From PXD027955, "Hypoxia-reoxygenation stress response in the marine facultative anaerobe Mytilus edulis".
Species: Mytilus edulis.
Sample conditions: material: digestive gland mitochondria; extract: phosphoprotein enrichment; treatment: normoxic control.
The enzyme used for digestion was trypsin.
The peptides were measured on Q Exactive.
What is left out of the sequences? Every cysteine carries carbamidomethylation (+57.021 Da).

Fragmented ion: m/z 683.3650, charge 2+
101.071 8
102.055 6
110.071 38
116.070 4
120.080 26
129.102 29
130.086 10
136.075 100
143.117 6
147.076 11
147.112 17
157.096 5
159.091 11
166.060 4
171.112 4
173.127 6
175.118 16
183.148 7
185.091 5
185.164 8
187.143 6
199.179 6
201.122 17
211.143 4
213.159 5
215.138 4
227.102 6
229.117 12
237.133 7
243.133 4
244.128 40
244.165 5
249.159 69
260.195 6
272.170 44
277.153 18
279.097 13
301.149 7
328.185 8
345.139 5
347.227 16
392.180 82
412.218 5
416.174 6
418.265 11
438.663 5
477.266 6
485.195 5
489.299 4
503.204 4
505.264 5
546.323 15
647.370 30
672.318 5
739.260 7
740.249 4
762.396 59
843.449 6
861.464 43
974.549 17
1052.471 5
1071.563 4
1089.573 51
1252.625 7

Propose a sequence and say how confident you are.
1. LYDLVDTGAASIK - 99%

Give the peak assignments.
136.075 = imm(Y) | 392.180 = b3+ | 249.159 = a2+ | 762.396 = y8+ | 1089.573 = y11+ | 861.464 = y9+ | 647.370 = y7+ | 129.102 = y1-H2O+ | 277.153 = b2+ | 147.112 = y1+ | 201.122 = int(SI) | 974.549 = y10+ | 347.227 = y3+ | 546.323 = y6+ | 279.097 = int(YD) | 229.117 = int(DL) | 418.265 = y4+ | 130.086 = y1-NH3+ | 185.164 = int(LV-CO) | 328.185 = int(DLV) | 301.149 = int(TGAA) | 1252.625 = y12+ | 477.266 = a4+ | 260.195 = y2+ | 173.127 = int(SI-CO) | 843.449 = y9-H2O+ | 213.159 = int(LV) | 345.139 = int(DTGA) | 505.264 = b4+ | 1071.563 = y11-H2O+ | 489.299 = y5+

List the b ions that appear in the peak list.
b2, b3 and b4.